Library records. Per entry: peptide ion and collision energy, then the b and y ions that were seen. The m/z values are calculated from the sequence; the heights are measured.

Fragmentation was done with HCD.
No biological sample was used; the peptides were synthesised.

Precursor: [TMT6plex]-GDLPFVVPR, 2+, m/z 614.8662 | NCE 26
	mz 175.1190 abundance 140 ann y1
	mz 272.1717 abundance 250 ann y2
	mz 287.1917 abundance 60 ann b1
	mz 371.2401 abundance 80 ann y3
	mz 402.2186 abundance 999 ann b2
	mz 515.3027 abundance 210 ann b3
	mz 714.4297 abundance 210 ann y6
	mz 759.4238 abundance 250 ann b5
	mz 827.5138 abundance 749 ann y7
	mz 858.4922 abundance 300 ann b6
	mz 957.5607 abundance 410 ann b7

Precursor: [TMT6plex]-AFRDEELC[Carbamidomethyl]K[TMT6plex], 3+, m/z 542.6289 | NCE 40
	mz 268.6568 abundance 80 ann y2²⁺
	mz 301.2073 abundance 290 ann b1
	mz 302.6920 abundance 140 ann b3²⁺
	mz 325.1989 abundance 20 ann y3²⁺
	mz 360.2055 abundance 490 ann b4²⁺
	mz 376.2757 abundance 679 ann y1
	mz 424.7268 abundance 230 ann b5²⁺
	mz 448.2757 abundance 230 ann b2
	mz 489.2481 abundance 350 ann b6²⁺
	mz 536.3064 abundance 999 ann y2
	mz 545.7902 abundance 70 ann b7²⁺
	mz 604.3768 abundance 20 ann b3
	mz 625.8055 abundance 60 ann b8²⁺
	mz 649.3904 abundance 360 ann y3
	mz 663.3397 abundance 60 ann y8²⁺
	mz 719.4038 abundance 50 ann b4
	mz 778.4330 abundance 140 ann y4
	mz 848.4464 abundance 30 ann b5
	mz 907.4756 abundance 80 ann y5
	mz 977.4890 abundance 80 ann b6
	mz 1022.5026 abundance 70 ann y6
	mz 1090.5730 abundance 20 ann b7

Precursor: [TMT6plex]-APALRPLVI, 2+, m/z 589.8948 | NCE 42
	mz 132.1019 abundance 40 ann y1
	mz 231.1703 abundance 200 ann y2
	mz 299.2078 abundance 30 ann y5²⁺
	mz 301.2073 abundance 999 ann b1
	mz 344.2544 abundance 20 ann y3
	mz 355.7498 abundance 90 ann y6²⁺
	mz 369.7448 abundance 400 ann b5²⁺
	mz 398.2601 abundance 60 ann b2
	mz 418.2712 abundance 40 ann b6²⁺
	mz 441.3072 abundance 190 ann y4
	mz 469.2972 abundance 729 ann b3
	mz 474.8132 abundance 120 ann b7²⁺
	mz 524.3475 abundance 80 ann b8²⁺
	mz 582.3813 abundance 310 ann b4
	mz 597.4083 abundance 70 ann y5
	mz 710.4923 abundance 60 ann y6
	mz 738.4824 abundance 20 ann b5
	mz 781.5294 abundance 60 ann y7
	mz 878.5822 abundance 979 ann y8

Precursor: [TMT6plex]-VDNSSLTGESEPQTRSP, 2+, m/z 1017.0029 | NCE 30
	mz 329.2386 abundance 400 ann b1
	mz 444.2656 abundance 799 ann b2
	mz 685.3628 abundance 999 ann y6
	mz 845.4566 abundance 200 ann b6
	mz 901.4374 abundance 400 ann y8
	mz 915.9552 abundance 400 ann b15²⁺
	mz 959.4712 abundance 400 ann b16²⁺
	mz 1132.5684 abundance 200 ann b9
	mz 1348.6429 abundance 599 ann b11
	mz 1589.7401 abundance 200 ann y15

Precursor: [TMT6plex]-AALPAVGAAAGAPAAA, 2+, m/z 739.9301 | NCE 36
	mz 161.0921 abundance 70 ann y2
	mz 232.1292 abundance 93 ann y3
	mz 301.2073 abundance 70 ann b1
	mz 329.1819 abundance 999 ann y4
	mz 372.2444 abundance 325 ann b2
	mz 400.2191 abundance 46 ann y5
	mz 485.3285 abundance 952 ann b3
	mz 582.3813 abundance 46 ann b4
	mz 653.4184 abundance 627 ann b5
	mz 752.4868 abundance 395 ann b6
	mz 809.5082 abundance 279 ann b7
	mz 880.5453 abundance 232 ann b8
	mz 951.5825 abundance 186 ann b9
	mz 1022.6196 abundance 139 ann b10
	mz 1079.6411 abundance 279 ann b11
	mz 1150.6782 abundance 186 ann b12

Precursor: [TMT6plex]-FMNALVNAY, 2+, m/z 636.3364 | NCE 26
	mz 182.0812 abundance 80 ann y1
	mz 253.1183 abundance 120 ann y2
	mz 367.1612 abundance 70 ann y3
	mz 466.2296 abundance 20 ann y4
	mz 622.3220 abundance 60 ann b3
	mz 693.3591 abundance 509 ann b4
	mz 806.4432 abundance 999 ann b5
	mz 905.5116 abundance 579 ann b6
	mz 1019.5546 abundance 200 ann b7
	mz 1090.5917 abundance 40 ann b8

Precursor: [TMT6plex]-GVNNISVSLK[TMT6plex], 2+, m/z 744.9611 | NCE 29
	mz 287.1917 abundance 160 ann b1
	mz 376.2757 abundance 619 ann y1
	mz 386.2601 abundance 330 ann b2
	mz 489.3598 abundance 250 ann y2
	mz 500.3030 abundance 190 ann b3
	mz 576.3918 abundance 659 ann y3
	mz 614.3459 abundance 330 ann b4
	mz 675.4603 abundance 220 ann y4
	mz 727.4300 abundance 859 ann b5
	mz 762.4922 abundance 999 ann y5
	mz 814.4620 abundance 300 ann b6
	mz 875.5764 abundance 200 ann y6
	mz 913.5305 abundance 400 ann b7
	mz 989.6193 abundance 180 ann y7
	mz 1000.5625 abundance 240 ann b8
	mz 1103.6622 abundance 370 ann y8
	mz 1113.6465 abundance 270 ann b9
	mz 1202.7306 abundance 90 ann y9

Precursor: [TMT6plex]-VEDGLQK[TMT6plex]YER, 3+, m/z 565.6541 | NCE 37
	mz 175.1190 abundance 589 ann y1
	mz 304.1616 abundance 40 ann y2
	mz 329.2386 abundance 140 ann b1
	mz 412.7450 abundance 20 ann y4²⁺
	mz 458.2812 abundance 140 ann b2
	mz 467.2249 abundance 60 ann y3
	mz 476.7743 abundance 40 ann y5²⁺
	mz 561.8271 abundance 999 ann y7²⁺
	mz 573.3082 abundance 659 ann b3
	mz 614.8687 abundance 250 ann b7²⁺
	mz 619.3406 abundance 100 ann y8²⁺
	mz 630.3297 abundance 460 ann b4
	mz 683.8618 abundance 150 ann y9²⁺
	mz 696.4004 abundance 90 ann b8²⁺
	mz 743.4137 abundance 180 ann b5
	mz 760.9217 abundance 440 ann b9²⁺
	mz 871.4723 abundance 90 ann b6
	mz 952.5413 abundance 40 ann y5
	mz 1366.7164 abundance 80 ann y9

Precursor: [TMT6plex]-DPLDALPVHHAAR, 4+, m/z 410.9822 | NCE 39
	mz 175.1190 abundance 170 ann y1
	mz 227.6297 abundance 160 ann y4²⁺
	mz 246.1561 abundance 50 ann y2
	mz 263.1489 abundance 30 ann y7³⁺
	mz 296.1591 abundance 619 ann y5²⁺
	mz 317.1932 abundance 250 ann y3
	mz 345.1971 abundance 999 ann b1
	mz 345.6934 abundance 110 ann y6²⁺
	mz 394.2197 abundance 420 ann y7²⁺
	mz 442.2499 abundance 879 ann b2
	mz 450.7617 abundance 30 ann y8²⁺
	mz 454.2521 abundance 589 ann y4
	mz 555.3340 abundance 120 ann b3
	mz 591.3110 abundance 340 ann y5
	mz 670.3609 abundance 380 ann b4
	mz 690.3794 abundance 100 ann y6
	mz 741.3980 abundance 110 ann b5
	mz 787.4322 abundance 230 ann y7

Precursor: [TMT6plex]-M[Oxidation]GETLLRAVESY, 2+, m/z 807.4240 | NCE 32
	mz 182.0812 abundance 180 ann y1
	mz 269.1132 abundance 260 ann y2
	mz 377.2056 abundance 200 ann b1
	mz 398.1558 abundance 50 ann y3
	mz 434.2271 abundance 30 ann b2
	mz 523.7969 abundance 190 ann b7²⁺
	mz 559.3155 abundance 50 ann b8²⁺
	mz 563.2697 abundance 140 ann b3
	mz 608.8497 abundance 110 ann b9²⁺
	mz 664.3173 abundance 130 ann b4
	mz 673.3710 abundance 589 ann b10²⁺
	mz 716.8870 abundance 250 ann b11²⁺
	mz 724.3624 abundance 160 ann y6
	mz 777.4014 abundance 350 ann b5
	mz 837.4465 abundance 150 ann y7
	mz 890.4855 abundance 170 ann b6
	mz 950.5306 abundance 300 ann y8
	mz 1051.5782 abundance 480 ann y9
	mz 1180.6208 abundance 110 ann y10
	mz 1237.6423 abundance 999 ann y11

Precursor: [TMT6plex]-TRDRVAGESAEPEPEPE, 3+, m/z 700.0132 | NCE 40
	mz 148.0604 abundance 40 ann y1
	mz 245.1132 abundance 999 ann y2
	mz 471.2086 abundance 10 ann y4
	mz 487.3190 abundance 20 ann b2
	mz 493.2906 abundance 10 ann b7²⁺
	mz 557.8120 abundance 60 ann b8²⁺
	mz 601.3279 abundance 20 ann b9²⁺
	mz 602.3459 abundance 70 ann b3
	mz 636.8466 abundance 50 ann b10²⁺
	mz 701.3678 abundance 290 ann b11²⁺
	mz 749.8942 abundance 50 ann b12²⁺
	mz 814.4155 abundance 230 ann b13²⁺
	mz 862.9419 abundance 30 ann b14²⁺
	mz 927.4632 abundance 80 ann b15²⁺

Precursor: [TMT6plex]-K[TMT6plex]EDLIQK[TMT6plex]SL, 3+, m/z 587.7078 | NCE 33
	mz 294.2177 abundance 40 ann b1²⁺
	mz 352.7289 abundance 10 ann y4²⁺
	mz 358.7390 abundance 80 ann b2²⁺
	mz 416.2525 abundance 999 ann b3²⁺
	mz 472.7945 abundance 200 ann b4²⁺
	mz 529.3365 abundance 280 ann b5²⁺
	mz 576.3918 abundance 100 ann y3
	mz 593.3658 abundance 150 ann b6²⁺
	mz 704.4504 abundance 140 ann y4
	mz 817.5345 abundance 60 ann y5
	mz 831.4976 abundance 20 ann b3
	mz 930.6185 abundance 140 ann y6
	mz 944.5817 abundance 10 ann b4
	mz 1045.6455 abundance 20 ann y7
	mz 1057.6658 abundance 10 ann b5

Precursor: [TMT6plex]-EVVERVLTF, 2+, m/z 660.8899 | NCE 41
	mz 166.0863 abundance 274 ann y1
	mz 267.1339 abundance 258 ann y2
	mz 359.2128 abundance 564 ann b1
	mz 421.7503 abundance 596 ann b5²⁺
	mz 458.2812 abundance 693 ann b2
	mz 471.2845 abundance 113 ann b6²⁺
	mz 527.8265 abundance 145 ann b7²⁺
	mz 557.3496 abundance 999 ann b3
	mz 578.3504 abundance 113 ann b8²⁺
	mz 635.3875 abundance 290 ann y5
	mz 686.3922 abundance 564 ann b4
	mz 764.4301 abundance 81 ann y6
	mz 842.4933 abundance 32 ann b5
	mz 863.4985 abundance 226 ann y7
	mz 941.5618 abundance 48 ann b6
	mz 962.5670 abundance 500 ann y8